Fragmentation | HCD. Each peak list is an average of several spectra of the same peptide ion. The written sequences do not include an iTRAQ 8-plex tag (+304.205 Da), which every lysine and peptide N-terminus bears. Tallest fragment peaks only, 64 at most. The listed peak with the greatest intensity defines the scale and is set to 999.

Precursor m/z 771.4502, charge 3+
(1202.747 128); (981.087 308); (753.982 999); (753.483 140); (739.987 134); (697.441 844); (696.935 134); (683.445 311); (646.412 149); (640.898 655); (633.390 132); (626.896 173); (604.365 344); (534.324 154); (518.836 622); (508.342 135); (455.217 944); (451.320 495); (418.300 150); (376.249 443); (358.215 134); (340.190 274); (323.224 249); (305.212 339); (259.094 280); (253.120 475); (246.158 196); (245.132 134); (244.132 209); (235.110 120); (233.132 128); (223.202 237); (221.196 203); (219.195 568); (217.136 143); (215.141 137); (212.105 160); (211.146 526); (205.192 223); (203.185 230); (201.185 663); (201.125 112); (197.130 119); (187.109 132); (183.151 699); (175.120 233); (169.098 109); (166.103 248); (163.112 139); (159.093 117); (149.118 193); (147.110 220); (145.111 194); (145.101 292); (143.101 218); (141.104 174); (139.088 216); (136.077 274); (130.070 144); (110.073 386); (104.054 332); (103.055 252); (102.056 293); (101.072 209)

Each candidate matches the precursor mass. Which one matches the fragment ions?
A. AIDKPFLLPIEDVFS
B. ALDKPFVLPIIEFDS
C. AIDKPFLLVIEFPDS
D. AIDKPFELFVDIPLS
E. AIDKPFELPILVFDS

Which one? A, AIDKPFLLPIEDVFS.

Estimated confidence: firm, 99%
Peak identities: 102.056 is imm(E), 235.110 is y2-H2O, 253.120 is y2, 305.212 is cleaved tag, 340.190 is internal PIE, 358.215 is internal PFL, 376.249 is b1, 455.217 is internal PIED, 518.836 is b4^2, 604.365 is b3, 640.898 is b6^2, 697.441 is b7^2, 753.982 is b8^2, 981.087 is b12^2